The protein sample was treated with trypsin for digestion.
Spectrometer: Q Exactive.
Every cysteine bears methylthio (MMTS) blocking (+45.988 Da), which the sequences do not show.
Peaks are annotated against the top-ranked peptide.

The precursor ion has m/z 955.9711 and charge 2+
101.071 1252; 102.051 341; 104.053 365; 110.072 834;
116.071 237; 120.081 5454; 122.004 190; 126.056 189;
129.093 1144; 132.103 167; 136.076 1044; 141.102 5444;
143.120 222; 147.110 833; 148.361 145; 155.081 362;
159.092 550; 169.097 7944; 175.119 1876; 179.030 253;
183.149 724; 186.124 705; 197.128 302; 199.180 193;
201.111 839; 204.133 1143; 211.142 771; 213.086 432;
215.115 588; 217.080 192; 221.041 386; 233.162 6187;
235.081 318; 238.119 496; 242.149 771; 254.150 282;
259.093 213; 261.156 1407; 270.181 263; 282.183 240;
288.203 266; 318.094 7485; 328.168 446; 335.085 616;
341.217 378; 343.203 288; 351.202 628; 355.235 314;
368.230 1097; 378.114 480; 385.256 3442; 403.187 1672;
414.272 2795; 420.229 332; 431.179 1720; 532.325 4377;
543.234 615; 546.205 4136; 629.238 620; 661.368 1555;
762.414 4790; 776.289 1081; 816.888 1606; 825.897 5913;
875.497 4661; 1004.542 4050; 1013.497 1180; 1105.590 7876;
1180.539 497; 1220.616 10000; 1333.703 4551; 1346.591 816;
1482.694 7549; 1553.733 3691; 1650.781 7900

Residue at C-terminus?
R = arginine.

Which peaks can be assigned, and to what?
175.119  y1+ +R
288.203  y2+ +L
385.256  y3+ +P
532.325  y4+ +F
661.368  y5+ +E
762.414  y6+ +T
875.497  y7+ +L
1004.542  y8+ +E
1105.590  y9+ +T
1220.616  y10+ +D
1333.703  y11+ +L
1482.694  y12+ +C
1553.733  y13+ +A
1650.781  y14+ +P
825.897  y14++
368.230  y3-NH3+
816.888  y14-H2O++
233.162  a2+
141.102  internal PA-CO
169.097  internal PA
183.149  internal IP-CO
211.142  internal IP
217.080  internal DT
221.041  internal AC
282.183  internal IPA
318.094  internal PAC
378.114  internal CLD
431.179  internal IPAC
546.205  internal PACLD
120.081  immonium F

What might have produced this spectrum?
1) FIPACLDTELTEFPLR (99%)

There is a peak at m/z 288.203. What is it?
The ion observed at m/z 288.203 is y2+. It represents the last 2 residues (LR), charge 1+.